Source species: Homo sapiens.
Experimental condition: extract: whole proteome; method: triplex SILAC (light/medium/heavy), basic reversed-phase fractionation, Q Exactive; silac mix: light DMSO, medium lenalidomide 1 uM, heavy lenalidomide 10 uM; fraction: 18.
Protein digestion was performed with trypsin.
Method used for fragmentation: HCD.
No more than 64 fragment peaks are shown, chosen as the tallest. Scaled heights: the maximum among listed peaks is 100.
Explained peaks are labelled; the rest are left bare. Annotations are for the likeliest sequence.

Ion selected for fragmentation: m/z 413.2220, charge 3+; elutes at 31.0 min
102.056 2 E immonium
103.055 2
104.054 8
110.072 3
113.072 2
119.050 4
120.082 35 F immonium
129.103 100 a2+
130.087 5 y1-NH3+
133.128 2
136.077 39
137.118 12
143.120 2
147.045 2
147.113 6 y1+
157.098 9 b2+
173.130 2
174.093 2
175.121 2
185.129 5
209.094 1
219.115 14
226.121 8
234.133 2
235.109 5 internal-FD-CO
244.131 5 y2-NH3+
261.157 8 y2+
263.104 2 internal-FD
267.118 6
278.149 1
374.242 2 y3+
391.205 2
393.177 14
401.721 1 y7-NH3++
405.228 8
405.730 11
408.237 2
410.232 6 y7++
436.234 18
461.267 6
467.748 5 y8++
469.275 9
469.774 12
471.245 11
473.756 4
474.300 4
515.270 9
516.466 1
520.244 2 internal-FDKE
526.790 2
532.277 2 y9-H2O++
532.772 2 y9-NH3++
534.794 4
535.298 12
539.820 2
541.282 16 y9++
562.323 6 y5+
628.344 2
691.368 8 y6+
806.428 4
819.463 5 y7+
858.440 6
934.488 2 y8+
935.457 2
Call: GVFDKETSLNK
Probability: 99%
Runners-up: none found
Molecular formula: C54H88N14O19
Monoisotopic mass: 1236.6350 Da
Error: +7.4 ppm
From protein: Nuclear factor related to kappa-B-binding protein (NFRKB, Q6P4R8)
Organism: Homo sapiens
Observed mass: 1236.644 Da
Order not fixed by the main ion series: G1-V2, T7-S8